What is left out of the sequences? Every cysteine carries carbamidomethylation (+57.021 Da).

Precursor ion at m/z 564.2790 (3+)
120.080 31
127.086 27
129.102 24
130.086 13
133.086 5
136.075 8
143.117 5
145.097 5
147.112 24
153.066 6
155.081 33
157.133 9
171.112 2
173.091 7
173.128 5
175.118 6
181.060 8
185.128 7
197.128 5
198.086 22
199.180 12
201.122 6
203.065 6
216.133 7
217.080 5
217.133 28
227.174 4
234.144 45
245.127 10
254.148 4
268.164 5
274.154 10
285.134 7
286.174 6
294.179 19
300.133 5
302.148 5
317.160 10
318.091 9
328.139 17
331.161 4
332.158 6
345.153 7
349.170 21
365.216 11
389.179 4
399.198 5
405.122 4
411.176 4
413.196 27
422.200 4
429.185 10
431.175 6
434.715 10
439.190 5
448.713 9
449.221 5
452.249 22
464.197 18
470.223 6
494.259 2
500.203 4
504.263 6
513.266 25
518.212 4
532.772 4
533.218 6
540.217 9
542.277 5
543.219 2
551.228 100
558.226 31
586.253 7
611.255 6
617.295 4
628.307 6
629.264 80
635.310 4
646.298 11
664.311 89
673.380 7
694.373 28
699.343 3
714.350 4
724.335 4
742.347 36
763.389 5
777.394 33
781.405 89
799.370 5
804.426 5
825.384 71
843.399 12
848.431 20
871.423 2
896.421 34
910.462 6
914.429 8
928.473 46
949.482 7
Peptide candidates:
1. [Carbamyl]-FHTEALTALLSDDSK [99%]
Modified residues: carbamylation on the N-terminus | Molecular formula: C73H115N19O27 | Monoisotopic mass: 1689.8210 Da | Share of listed intensity explained: 63% | Cleavages seen: 13 of 14 | Precursor neutral mass: 1689.815 Da | Order not fixed by the main ion series: F1-H2
Matched peaks: 120.080 immonium F; 129.102 y1-H2O; 130.086 y1-NH3; 145.097 int TA-CO; 147.112 y1; 155.081 int TA-H2O; 157.133 int AL-CO; 173.091 int TA; 173.128 int LS-CO; 185.128 int AL; 199.180 int LL-CO; 201.122 int LS; 203.065 int SD; 216.133 y2-H2O; 227.174 int LL; 234.144 y2; 268.164 int ALT-H2O; 286.174 int ALT; 318.091 int SDD; 328.139 b2; 331.161 y3-H2O; 349.170 y3; 405.122 int SDDS; 411.176 b3-H2O; 413.196 b7-H2O 2+; 422.200 b7 2+; 429.185 b3; 431.175 int LSDD; 439.190 int HTEA; 448.713 b8-H2O 2+; 464.197 y4; 533.218 y5-H2O; 540.217 b4-H2O; 551.228 y5; 558.226 b4; 611.255 b5-H2O; 629.264 b5; 646.298 y6-H2O; 664.311 y6; 714.350 a6; 724.335 b6-H2O; 742.347 b6; 777.394 y7; 825.384 b7-H2O; 843.399 b7; 848.431 y8; 896.421 b8-H2O; 914.429 b8; 949.482 y9

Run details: The sample originates from Homo sapiens. Sample details: run type: fraction series; strain: HEK293; material: cells; dose: 1 mg peptide; fraction: 01. Digestion protease: trypsin. The spectra were recorded with HCD fragmentation.